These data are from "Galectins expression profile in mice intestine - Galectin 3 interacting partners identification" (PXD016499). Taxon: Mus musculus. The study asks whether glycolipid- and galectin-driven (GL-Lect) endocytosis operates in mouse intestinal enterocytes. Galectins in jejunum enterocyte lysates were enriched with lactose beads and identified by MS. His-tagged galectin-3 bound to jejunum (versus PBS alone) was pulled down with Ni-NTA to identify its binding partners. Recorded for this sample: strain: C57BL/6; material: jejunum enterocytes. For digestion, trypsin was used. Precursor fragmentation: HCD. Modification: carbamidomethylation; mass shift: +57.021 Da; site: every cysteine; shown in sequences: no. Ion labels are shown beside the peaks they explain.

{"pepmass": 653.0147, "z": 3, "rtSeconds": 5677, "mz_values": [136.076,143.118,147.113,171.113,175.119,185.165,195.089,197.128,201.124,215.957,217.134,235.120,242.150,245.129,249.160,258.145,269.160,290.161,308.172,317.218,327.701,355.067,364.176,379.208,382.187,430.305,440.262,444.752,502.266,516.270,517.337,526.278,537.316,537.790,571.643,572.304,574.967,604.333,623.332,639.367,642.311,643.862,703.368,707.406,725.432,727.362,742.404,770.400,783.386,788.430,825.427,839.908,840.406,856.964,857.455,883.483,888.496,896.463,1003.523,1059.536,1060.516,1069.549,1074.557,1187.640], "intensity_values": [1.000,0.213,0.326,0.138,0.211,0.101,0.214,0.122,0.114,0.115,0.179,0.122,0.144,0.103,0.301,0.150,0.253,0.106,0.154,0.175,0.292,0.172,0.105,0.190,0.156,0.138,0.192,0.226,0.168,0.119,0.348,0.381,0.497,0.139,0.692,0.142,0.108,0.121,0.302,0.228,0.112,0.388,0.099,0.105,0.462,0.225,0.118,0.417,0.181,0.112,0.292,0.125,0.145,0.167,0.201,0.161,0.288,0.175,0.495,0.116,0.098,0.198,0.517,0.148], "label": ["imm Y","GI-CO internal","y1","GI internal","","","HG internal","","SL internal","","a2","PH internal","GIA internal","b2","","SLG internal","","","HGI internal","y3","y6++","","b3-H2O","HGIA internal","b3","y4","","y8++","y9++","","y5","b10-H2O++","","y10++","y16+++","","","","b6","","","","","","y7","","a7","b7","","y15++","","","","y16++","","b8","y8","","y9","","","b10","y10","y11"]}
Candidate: FPHGIAFLADYAHSLGLK
ID confidence: 99%
Not ruled out: none in contention
Mods: none
Molecular formula: C94H137N23O23
Cleavages seen: 13 of 17
Protein: Alpha-N-acetylgalactosaminidase (Naga, Q9QWR8)
Location: 98-115
Organism: Mus musculus
Measured neutral mass: 1956.022 Da